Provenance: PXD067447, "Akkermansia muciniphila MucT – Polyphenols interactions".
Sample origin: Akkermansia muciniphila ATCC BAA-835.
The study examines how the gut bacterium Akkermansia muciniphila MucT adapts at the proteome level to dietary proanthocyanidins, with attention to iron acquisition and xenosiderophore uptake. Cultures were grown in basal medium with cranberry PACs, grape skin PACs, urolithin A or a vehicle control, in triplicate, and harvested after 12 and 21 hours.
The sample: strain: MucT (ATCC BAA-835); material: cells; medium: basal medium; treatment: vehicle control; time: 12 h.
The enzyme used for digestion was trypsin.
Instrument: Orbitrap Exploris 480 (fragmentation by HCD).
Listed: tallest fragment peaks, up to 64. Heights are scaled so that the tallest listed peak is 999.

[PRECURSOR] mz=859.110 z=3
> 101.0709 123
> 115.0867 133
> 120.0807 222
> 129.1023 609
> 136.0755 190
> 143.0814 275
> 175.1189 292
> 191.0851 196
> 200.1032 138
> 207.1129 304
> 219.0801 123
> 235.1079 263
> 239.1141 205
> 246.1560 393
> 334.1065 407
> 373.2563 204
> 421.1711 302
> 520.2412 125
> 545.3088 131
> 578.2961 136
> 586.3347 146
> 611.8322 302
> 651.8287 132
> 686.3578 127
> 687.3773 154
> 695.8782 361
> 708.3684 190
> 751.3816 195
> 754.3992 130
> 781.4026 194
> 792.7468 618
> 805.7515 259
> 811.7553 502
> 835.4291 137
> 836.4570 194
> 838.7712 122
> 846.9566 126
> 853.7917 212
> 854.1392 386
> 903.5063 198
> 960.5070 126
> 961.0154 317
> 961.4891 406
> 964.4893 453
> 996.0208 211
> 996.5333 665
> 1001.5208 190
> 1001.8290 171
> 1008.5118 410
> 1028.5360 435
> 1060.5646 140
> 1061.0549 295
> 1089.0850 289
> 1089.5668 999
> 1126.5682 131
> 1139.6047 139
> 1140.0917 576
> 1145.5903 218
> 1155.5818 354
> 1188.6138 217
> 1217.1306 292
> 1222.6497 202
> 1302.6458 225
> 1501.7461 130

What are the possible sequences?
AYADVKGNAAIAQFFGDKYGDVVR
Estimated probability: 90%

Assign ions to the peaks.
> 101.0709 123 Q immonium
> 115.0867 133 n/a
> 120.0807 222 F immonium
> 129.1023 609 n/a
> 136.0755 190 Y immonium
> 143.0814 275 n/a
> 175.1189 292 y1
> 191.0851 196 n/a
> 200.1032 138 n/a
> 207.1129 304 a2
> 219.0801 123 n/a
> 235.1079 263 b2
> 239.1141 205 n/a
> 246.1560 393 n/a
> 334.1065 407 n/a
> 373.2563 204 y3
> 421.1711 302 b4
> 520.2412 125 b5
> 545.3088 131 y5
> 578.2961 136 y10(2+)
> 586.3347 146 n/a
> 611.8322 302 n/a
> 651.8287 132 y11(2+)
> 686.3578 127 n/a
> 687.3773 154 n/a
> 695.8782 361 n/a
> 708.3684 190 y6
> 751.3816 195 y13(2+)
> 754.3992 130 n/a
> 781.4026 194 n/a
> 792.7468 618 n/a
> 805.7515 259 n/a
> 811.7553 502 n/a
> 835.4291 137 y23(3+)
> 836.4570 194 y7
> 838.7712 122 n/a
> 846.9566 126 n/a
> 853.7917 212 n/a
> 854.1392 386 n/a
> 903.5063 198 n/a
> 960.5070 126 n/a
> 961.0154 317 n/a
> 961.4891 406 n/a
> 964.4893 453 y18(2+)
> 996.0208 211 n/a
> 996.5333 665 n/a
> 1001.5208 190 n/a
> 1001.8290 171 n/a
> 1008.5118 410 y9
> 1028.5360 435 y19(2+)
> 1060.5646 140 n/a
> 1061.0549 295 n/a
> 1089.0850 289 n/a
> 1089.5668 999 n/a
> 1126.5682 131 y21-H2O(2+)
> 1139.6047 139 n/a
> 1140.0917 576 n/a
> 1145.5903 218 b12
> 1155.5818 354 y10
> 1188.6138 217 n/a
> 1217.1306 292 n/a
> 1222.6497 202 n/a
> 1302.6458 225 y11
> 1501.7461 130 y13